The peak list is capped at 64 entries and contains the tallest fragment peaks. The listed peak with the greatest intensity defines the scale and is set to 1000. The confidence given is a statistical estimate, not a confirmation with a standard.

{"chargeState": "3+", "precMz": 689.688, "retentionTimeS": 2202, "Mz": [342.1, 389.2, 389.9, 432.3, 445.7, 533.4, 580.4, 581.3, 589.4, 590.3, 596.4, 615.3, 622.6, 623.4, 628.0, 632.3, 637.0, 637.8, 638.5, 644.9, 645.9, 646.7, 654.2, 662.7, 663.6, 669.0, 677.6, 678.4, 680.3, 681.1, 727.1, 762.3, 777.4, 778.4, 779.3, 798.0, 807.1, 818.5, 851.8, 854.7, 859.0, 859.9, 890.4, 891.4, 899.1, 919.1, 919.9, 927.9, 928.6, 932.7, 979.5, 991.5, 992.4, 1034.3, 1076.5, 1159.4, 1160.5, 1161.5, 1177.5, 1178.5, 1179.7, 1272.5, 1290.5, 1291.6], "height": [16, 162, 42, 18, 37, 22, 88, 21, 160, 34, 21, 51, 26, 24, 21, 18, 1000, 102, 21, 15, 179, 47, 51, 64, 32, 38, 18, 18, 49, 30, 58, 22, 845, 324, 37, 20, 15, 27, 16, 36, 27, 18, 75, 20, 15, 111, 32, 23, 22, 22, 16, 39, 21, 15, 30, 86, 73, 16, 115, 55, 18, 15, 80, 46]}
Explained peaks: 342.1 (b3); 389.2 (y7^2); 533.4 (y5); 580.4 (b10-H2O^2 or y11-H2O^2); 589.4 (y11^2 or b10^2); 615.3 (b5); 637.0 (b11-H2O^2); 645.9 (b11^2); 680.3 (y6); 762.3 (b6); 777.4 (y7); 778.4 (y7 13C); 818.5 (b14^2); 919.1 (y16-H2O^2); 927.9 (y16^2); 991.5 (y9); 992.4 (y9 13C); 1076.5 (b9); 1159.4 (b10-H2O); 1177.5 (b10 or y11); 1290.5 (b11); 1291.6 (b11 13C)
Match: LVELC(cam)FQGETLPFTVEGK - confident
PTMs: carbamidomethylation on C5 | Molecular formula: C94H147N21O29S | Calculated monoisotopic mass: 2066.0394 Da | Backbone bonds with an ion: 9 of 17 | Source protein: DUF111 family protein (B2M23_11050, A0AAC9W3G2) | Position in protein: 97-114

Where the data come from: The origin of the sample is Eubacterium limosum. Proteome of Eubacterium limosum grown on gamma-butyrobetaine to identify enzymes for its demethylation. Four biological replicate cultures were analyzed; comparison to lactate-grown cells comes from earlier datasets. Enzymatic digestion was performed using trypsin. Acquisition instrument: Orbitrap Fusion. Fragment tolerance: 0.5 m/z.